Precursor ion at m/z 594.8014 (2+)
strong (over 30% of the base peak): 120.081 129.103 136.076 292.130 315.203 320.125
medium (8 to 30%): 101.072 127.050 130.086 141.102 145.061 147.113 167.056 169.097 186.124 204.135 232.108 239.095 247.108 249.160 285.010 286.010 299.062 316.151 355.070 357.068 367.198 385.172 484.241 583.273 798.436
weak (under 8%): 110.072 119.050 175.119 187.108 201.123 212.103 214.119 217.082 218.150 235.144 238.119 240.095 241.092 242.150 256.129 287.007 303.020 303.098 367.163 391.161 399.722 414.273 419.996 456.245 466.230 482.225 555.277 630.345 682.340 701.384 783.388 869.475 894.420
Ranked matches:
1) [Carbamidomethyl]-DFAPASEVPAK | 50%
2) D[Carbamidomethyl]FAPASEVPAK | 15%
Observed mass: 1187.588 Da
Fragment annotation, taking the likeliest candidate: imm F (120.081); y1-18 (129.103); y1-17 (130.086); a1 (145.061); y1 (147.113); y2-17 (201.123); y2 (218.150); int PAS-18 (238.119); int PAS (256.129); a2 (292.130); y3 (315.203); int SEV (316.151); b2 (320.125); int PASE (385.172); b3 (391.161); y8^2 (399.722); y4 (414.273); int PASEV (484.241); y6 (630.345); y7 (701.384); y8 (798.436); y9 (869.475)

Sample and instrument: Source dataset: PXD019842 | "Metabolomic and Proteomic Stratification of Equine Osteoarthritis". Species sampled: Equus caballus. Protein digestion was performed with trypsin. Mass spectrometer: Q Exactive.